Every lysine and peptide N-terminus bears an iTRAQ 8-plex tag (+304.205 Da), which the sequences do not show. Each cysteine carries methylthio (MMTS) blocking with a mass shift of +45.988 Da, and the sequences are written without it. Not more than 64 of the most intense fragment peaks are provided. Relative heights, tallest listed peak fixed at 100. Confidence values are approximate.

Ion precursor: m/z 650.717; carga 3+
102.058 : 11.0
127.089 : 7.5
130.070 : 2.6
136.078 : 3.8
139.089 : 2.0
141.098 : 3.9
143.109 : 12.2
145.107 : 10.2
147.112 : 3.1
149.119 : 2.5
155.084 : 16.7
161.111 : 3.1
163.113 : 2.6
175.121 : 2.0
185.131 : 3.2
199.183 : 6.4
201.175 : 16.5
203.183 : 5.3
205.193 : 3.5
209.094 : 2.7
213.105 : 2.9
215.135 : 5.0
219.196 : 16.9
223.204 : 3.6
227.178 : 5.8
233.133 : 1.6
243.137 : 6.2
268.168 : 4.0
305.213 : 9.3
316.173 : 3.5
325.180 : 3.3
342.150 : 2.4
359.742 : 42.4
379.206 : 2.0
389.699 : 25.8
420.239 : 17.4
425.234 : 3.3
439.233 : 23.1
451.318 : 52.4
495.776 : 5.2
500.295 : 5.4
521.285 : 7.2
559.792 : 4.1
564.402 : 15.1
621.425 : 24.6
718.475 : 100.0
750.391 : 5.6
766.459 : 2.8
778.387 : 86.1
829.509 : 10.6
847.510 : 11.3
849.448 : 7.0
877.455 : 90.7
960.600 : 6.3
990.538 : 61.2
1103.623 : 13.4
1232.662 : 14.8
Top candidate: DTQEVLLEPGLK
Confidence: almost certain
Matched intensity: 69%
Cleavages seen: 10 of 11
Measured neutral mass: 1949.129 Da
Assignments:
102.058 : 11.0 "unassigned"
127.089 : 7.5 "unassigned"
130.070 : 2.6 "unassigned"
136.078 : 3.8 "unassigned"
139.089 : 2.0 "unassigned"
141.098 : 3.9 "unassigned"
143.109 : 12.2 "unassigned"
145.107 : 10.2 "unassigned"
147.112 : 3.1 "unassigned"
149.119 : 2.5 "unassigned"
155.084 : 16.7 "unassigned"
161.111 : 3.1 "unassigned"
163.113 : 2.6 "unassigned"
175.121 : 2.0 "unassigned"
185.131 : 3.2 "unassigned"
199.183 : 6.4 "unassigned"
201.175 : 16.5 "unassigned"
203.183 : 5.3 "unassigned"
205.193 : 3.5 "unassigned"
209.094 : 2.7 "unassigned"
213.105 : 2.9 "unassigned"
215.135 : 5.0 "unassigned"
219.196 : 16.9 "unassigned"
223.204 : 3.6 "unassigned"
227.178 : 5.8 "unassigned"
233.133 : 1.6 "unassigned"
243.137 : 6.2 "unassigned"
268.168 : 4.0 "unassigned"
305.213 : 9.3 "tag ion"
316.173 : 3.5 "unassigned"
325.180 : 3.3 "unassigned"
342.150 : 2.4 "unassigned"
359.742 : 42.4 "y(4)++"
379.206 : 2.0 "unassigned"
389.699 : 25.8 "unassigned"
420.239 : 17.4 "b(1)"
425.234 : 3.3 "unassigned"
439.233 : 23.1 "unassigned"
451.318 : 52.4 "y(1)"
495.776 : 5.2 "unassigned"
500.295 : 5.4 "unassigned"
521.285 : 7.2 "b(2)"
559.792 : 4.1 "unassigned"
564.402 : 15.1 "y(2)"
621.425 : 24.6 "y(3)"
718.475 : 100.0 "y(4)"
750.391 : 5.6 "a(4)"
766.459 : 2.8 "unassigned"
778.387 : 86.1 "b(4)"
829.509 : 10.6 "y(5)-H2O"
847.510 : 11.3 "y(5)"
849.448 : 7.0 "unassigned"
877.455 : 90.7 "b(5)"
960.600 : 6.3 "y(6)"
990.538 : 61.2 "b(6)"
1103.623 : 13.4 "b(7)"
1232.662 : 14.8 "b(8)"

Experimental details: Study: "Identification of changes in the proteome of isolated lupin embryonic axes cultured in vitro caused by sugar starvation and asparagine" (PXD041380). Species in the dataset: Lupinus albus and Lupinus mutabilis. The study asks how sugar starvation and asparagine feeding change the proteome of lupin embryonic axes, with a focus on lipid breakdown, peroxisomes and autophagy. Embryonic axes of white lupin and Andean lupin were isolated from imbibed seeds and cultured for 96 h in the dark on Heller medium with or without 60 mM sucrose, each with or without 35 mM asparagine. Proteins were compared by multiplexed iTRAQ labelling in three independent experiments. Experimental condition: material: embryonic axes; time: 96 h in vitro culture; medium: Heller medium. enzyme=trypsin. Analysis was carried out on Q Exactive.